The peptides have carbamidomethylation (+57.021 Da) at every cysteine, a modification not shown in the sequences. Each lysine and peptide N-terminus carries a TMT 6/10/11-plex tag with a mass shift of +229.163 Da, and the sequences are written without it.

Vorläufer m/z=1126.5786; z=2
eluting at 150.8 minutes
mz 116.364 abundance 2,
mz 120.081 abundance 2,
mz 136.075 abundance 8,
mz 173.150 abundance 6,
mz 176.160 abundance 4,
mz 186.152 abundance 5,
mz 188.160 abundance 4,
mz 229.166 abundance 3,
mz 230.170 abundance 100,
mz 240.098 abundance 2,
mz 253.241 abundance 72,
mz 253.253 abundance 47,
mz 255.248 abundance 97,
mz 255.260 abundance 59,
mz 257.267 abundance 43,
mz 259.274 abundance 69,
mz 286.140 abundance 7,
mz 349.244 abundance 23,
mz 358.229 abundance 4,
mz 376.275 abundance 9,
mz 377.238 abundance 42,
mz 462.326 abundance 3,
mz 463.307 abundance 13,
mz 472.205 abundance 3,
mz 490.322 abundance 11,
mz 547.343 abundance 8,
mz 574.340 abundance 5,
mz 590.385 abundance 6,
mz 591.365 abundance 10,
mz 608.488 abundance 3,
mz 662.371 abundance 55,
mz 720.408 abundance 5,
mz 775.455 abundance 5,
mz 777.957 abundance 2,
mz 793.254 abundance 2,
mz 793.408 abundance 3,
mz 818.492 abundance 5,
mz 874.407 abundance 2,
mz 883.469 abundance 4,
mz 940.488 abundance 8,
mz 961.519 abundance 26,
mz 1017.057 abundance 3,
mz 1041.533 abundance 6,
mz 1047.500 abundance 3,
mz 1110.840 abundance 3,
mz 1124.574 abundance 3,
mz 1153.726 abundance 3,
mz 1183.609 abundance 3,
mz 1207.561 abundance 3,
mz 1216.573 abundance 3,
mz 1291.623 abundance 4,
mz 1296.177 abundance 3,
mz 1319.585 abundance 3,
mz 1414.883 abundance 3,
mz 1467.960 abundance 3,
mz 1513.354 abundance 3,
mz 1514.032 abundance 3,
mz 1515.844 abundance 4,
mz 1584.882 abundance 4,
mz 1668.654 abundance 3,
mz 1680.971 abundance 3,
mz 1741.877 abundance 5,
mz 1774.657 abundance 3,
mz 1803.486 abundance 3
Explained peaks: [(376.275, "y1"), (463.307, "y2"), (591.365, "y3"), (720.408, "y4"), (883.469, "y5"), (940.488, "y6"), (1041.533, "y7"), (1291.623, "y9"), (377.238, "b1"), (490.322, "b2"), (547.343, "b3"), (662.371, "b4"), (775.455, "b5"), (961.519, "b7"), (1124.574, "b8"), (574.340, "y3-NH3"), (349.244, "a1"), (462.326, "a2"), (286.140, "internal IGD"), (120.081, "imm(F)"), (136.075, "imm(Y)"), (230.170, "intact tag")]
Putative peptide: FIGDLADYSTGYEQSK
ID confidence: 99%
Modifications: only the fixed ones
Elemental formula: C96[13C]8H156N20[15N]2O33
Calculated mass: 2251.1414 Da
Error: +0.5 ppm
Matched intensity: 41%
Protein's organism: Mytilus galloprovincialis
Order not fixed by the main ion series: A6-D7

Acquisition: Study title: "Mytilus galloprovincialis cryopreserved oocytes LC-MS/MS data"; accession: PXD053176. The biological source of the sample is Mytilus galloprovincialis. Sample conditions: material: oocytes; multiplexed conditions: seawater control, DMSO 1.5 M, ethylene glycol 1.5 M, each cryoprotectant with flash freezing or monitored slow freezing; fraction: 4. Enzyme used for proteolysis: trypsin. Spectra from LTQ Orbitrap Elite.